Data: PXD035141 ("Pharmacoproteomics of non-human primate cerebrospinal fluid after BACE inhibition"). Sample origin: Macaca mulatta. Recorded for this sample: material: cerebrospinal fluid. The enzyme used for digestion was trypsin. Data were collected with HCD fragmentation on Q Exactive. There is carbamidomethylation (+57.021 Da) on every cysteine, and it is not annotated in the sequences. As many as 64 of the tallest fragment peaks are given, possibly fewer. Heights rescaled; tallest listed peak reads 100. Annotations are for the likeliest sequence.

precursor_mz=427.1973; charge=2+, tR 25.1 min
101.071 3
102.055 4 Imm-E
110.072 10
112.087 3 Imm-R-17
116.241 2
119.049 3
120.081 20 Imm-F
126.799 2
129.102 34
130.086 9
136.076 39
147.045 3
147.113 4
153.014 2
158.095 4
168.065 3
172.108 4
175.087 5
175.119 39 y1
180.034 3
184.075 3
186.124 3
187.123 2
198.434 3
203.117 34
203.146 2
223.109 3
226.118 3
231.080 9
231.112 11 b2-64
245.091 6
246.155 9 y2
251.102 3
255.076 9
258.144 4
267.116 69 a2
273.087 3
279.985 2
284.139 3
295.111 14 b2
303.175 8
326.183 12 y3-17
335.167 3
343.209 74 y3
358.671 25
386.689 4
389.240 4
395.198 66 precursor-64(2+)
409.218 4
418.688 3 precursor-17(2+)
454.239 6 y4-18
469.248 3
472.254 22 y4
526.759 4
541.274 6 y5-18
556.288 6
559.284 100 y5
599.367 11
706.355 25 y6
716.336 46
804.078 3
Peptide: M(+15.99)FSEPAR
How sure: near certain
Elemental formula: C36H56N10O12S
Mass error: +0.1 ppm
Share of listed intensity explained: 58%
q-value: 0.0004
Source protein: Plasminogen (PLG, P12545)
Position in protein: 657-663
Taxon: Macaca mulatta
Stretches of unproven order: none